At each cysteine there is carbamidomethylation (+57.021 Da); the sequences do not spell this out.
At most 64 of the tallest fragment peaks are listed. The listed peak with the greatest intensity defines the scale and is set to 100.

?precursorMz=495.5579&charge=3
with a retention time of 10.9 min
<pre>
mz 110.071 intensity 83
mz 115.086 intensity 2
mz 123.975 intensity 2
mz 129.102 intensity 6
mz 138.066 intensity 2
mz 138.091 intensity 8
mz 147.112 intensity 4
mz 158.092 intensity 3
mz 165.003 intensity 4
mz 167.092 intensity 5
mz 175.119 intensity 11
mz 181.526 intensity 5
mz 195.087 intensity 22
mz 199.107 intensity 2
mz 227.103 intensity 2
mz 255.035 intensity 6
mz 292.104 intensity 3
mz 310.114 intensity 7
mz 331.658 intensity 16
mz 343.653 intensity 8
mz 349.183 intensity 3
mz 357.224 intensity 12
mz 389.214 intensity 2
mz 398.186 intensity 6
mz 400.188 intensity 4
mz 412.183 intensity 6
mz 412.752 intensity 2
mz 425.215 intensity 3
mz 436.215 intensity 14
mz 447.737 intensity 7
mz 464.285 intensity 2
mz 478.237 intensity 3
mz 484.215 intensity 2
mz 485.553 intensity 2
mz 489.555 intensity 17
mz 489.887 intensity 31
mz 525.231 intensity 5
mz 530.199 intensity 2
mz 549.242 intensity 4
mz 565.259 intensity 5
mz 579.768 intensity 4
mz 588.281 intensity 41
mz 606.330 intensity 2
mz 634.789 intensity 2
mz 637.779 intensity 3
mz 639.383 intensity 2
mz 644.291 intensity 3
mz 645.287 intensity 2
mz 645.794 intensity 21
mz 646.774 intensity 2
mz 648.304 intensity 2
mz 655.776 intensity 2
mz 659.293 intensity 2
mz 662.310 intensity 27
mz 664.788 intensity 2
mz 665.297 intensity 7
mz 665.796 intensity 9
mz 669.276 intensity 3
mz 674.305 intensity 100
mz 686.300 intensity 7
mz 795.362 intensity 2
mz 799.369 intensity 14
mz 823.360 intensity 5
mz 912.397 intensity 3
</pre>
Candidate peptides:
  HGDGYRHPESSSR (very strong)
Mods: none; Monoisotopic mass: 1483.6553 Da; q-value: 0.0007; Protein: ATP-dependent RNA helicase DDX42 (DDX42, Q86XP3); Position in protein: 840-852; Observed mass: 1483.652 Da
Labelled peaks:
<pre>
mz 110.071 intensity 83 = Imm-H
mz 115.086 intensity 2 = unassigned
mz 123.975 intensity 2 = unassigned
mz 129.102 intensity 6 = unassigned
mz 138.066 intensity 2 = unassigned
mz 138.091 intensity 8 = unassigned
mz 147.112 intensity 4 = unassigned
mz 158.092 intensity 3 = y1-NH3
mz 165.003 intensity 4 = unassigned
mz 167.092 intensity 5 = a2
mz 175.119 intensity 11 = y1
mz 181.526 intensity 5 = unassigned
mz 195.087 intensity 22 = b2
mz 199.107 intensity 2 = PE-CO internal
mz 227.103 intensity 2 = PE internal
mz 255.035 intensity 6 = unassigned
mz 292.104 intensity 3 = b3-H2O
mz 310.114 intensity 7 = b3
mz 331.658 intensity 16 = y6²⁺
mz 343.653 intensity 8 = b6²⁺
mz 349.183 intensity 3 = y3
mz 357.224 intensity 12 = unassigned
mz 389.214 intensity 2 = unassigned
mz 398.186 intensity 6 = unassigned
mz 400.188 intensity 4 = y7²⁺
mz 412.183 intensity 6 = b7²⁺
mz 412.752 intensity 2 = unassigned
mz 425.215 intensity 3 = unassigned
mz 436.215 intensity 14 = y4
mz 447.737 intensity 7 = unassigned
mz 464.285 intensity 2 = unassigned
mz 478.237 intensity 3 = y8²⁺
mz 484.215 intensity 2 = unassigned
mz 485.553 intensity 2 = unassigned
mz 489.555 intensity 17 = precursor-H2O³⁺
mz 489.887 intensity 31 = precursor-NH3³⁺
mz 525.231 intensity 5 = b9²⁺
mz 530.199 intensity 2 = b5
mz 549.242 intensity 4 = unassigned
mz 565.259 intensity 5 = y5
mz 579.768 intensity 4 = y10-NH3²⁺
mz 588.281 intensity 41 = y10²⁺
mz 606.330 intensity 2 = unassigned
mz 634.789 intensity 2 = unassigned
mz 637.779 intensity 3 = unassigned
mz 639.383 intensity 2 = unassigned
mz 644.291 intensity 3 = unassigned
mz 645.287 intensity 2 = y6-NH3
mz 645.794 intensity 21 = y11²⁺
mz 646.774 intensity 2 = b12-H2O²⁺
mz 648.304 intensity 2 = unassigned
mz 655.776 intensity 2 = b12²⁺
mz 659.293 intensity 2 = unassigned
mz 662.310 intensity 27 = y6
mz 664.788 intensity 2 = unassigned
mz 665.297 intensity 7 = y12-H2O²⁺
mz 665.796 intensity 9 = y12-NH3²⁺
mz 669.276 intensity 3 = b6-NH3
mz 674.305 intensity 100 = y12²⁺
mz 686.300 intensity 7 = b6
mz 795.362 intensity 2 = a7
mz 799.369 intensity 14 = y7
mz 823.360 intensity 5 = b7
mz 912.397 intensity 3 = unassigned
</pre>

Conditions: The sample analysed here came from Homo sapiens. Conditions of this sample: strain: K562; material: whole cells; treatment: in vivo crosslinking with DSBSO; dose: 2 mM DSBSO; extract: DBCO bead affinity enrichment of crosslinked peptides, size exclusion fractionation; fraction: SEC fraction 9. Enzyme: trypsin. Acquisition details: instrument Orbitrap Eclipse, fragmentation HCD.